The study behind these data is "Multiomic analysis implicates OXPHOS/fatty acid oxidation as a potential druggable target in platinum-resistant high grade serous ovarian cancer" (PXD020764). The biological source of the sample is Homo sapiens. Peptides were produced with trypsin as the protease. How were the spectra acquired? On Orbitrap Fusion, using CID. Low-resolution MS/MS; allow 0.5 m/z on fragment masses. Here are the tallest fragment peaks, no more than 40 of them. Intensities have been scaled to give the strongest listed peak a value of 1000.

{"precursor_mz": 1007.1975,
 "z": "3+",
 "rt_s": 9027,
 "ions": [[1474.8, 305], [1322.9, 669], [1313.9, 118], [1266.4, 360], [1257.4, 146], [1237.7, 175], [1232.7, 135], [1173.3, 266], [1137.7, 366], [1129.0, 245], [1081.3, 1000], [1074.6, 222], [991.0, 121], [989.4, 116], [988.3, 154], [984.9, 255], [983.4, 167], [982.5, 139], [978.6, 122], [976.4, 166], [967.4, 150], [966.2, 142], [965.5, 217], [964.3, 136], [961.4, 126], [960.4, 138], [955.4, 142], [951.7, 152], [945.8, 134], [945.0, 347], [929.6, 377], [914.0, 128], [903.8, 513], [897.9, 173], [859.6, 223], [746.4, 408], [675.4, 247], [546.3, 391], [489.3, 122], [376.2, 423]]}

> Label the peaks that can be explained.
y1 (376.2), y2 (489.3), y3 (546.3), y4 (675.4), y6 (859.6), y14++ (945.0), b7 (1074.6), b9 (1232.7), b11 (1474.8), b16++ (1081.3), b18++ (1173.3), b19++ (1237.7), b20++ (1266.4), b21++ (1322.9), b4 or y5 (746.4), y18++ or b17++ (1137.7)

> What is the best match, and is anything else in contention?
(+229.16)-WNTDNTLGTEISWENK(+42.01)LAEGLK(+229.16) [near certain, 99%]